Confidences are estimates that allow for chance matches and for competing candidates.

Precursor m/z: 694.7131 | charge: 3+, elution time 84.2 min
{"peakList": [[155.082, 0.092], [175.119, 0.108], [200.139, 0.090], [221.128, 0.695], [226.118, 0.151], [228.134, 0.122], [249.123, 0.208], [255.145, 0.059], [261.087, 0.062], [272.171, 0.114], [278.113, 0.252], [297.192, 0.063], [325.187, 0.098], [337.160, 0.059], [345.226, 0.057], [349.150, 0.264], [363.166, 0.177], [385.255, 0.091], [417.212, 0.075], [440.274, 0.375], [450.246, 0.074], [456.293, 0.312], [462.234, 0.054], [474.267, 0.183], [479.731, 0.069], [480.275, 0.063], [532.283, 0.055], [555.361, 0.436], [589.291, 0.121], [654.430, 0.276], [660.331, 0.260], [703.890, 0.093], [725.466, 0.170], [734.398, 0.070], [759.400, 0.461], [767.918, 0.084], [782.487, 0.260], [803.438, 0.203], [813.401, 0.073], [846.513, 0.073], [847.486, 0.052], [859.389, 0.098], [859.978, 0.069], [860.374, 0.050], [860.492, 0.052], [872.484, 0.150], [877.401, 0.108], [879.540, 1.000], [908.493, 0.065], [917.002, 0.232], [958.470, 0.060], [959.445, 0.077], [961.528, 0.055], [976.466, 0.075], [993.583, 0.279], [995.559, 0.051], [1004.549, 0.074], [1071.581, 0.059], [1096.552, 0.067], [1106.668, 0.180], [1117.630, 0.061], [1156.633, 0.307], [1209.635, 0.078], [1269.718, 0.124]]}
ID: YNAIEANTVLNPGAVVALPR
Confidence: 99%
Formula: C93H152N26O28
Monoisotopic mass: 2081.1269 Da
Mass error: -4.5 ppm
Backbone bonds with an ion: 15 of 19
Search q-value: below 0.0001
Source protein: Peptidase M23B (Pden_2729, A1B5L9)
Protein positions: 97-116
Precursor neutral mass: 2081.117 Da
Stretches of unproven order: Y1-N2, E5-T8
Ion assignments: 175.12: y1 | 272.17: y2 | 385.26: y3 | 456.29: y4 | 555.36: y5 | 654.43: y6 | 725.47: y7 | 782.49: y8 | 879.54: y9 | 440.27: y9++ | 993.58: y10 | 1106.67: y11 | 278.11: b2 | 349.15: b3 | 462.23: b4 | 877.40: b8 | 976.47: b9 | 255.15: y2-NH3 | 261.09: b2-NH3 | 859.39: b8-H2O | 860.37: b8-NH3 | 958.47: b9-H2O | 959.45: b9-NH3 | 155.08: internal PG | 200.14: internal LN-CO | 226.12: internal PGA | 228.13: internal LN | 325.19: internal LNP
Apparently also in the isolation window: TFNIAGAHIGNLIVADEGLR (3+, m/z 694.37): 249.12: b2 | 345.23: y3 | 363.17: b3 | 474.27: y4 | 589.29: y5 | 660.33: y6 | 759.40: y7 | 872.48: y8 | 1096.55: b11 | 1156.63: y11 | 1209.64: b12 | 1269.72: y12

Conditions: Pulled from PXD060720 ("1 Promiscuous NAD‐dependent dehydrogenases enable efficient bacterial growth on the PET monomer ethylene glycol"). Species of origin: Paracoccus denitrificans SD1. Sample conditions: material: cells. The digesting enzyme was trypsin. MS instrument: Orbitrap Exploris 480 | fragmentation: HCD.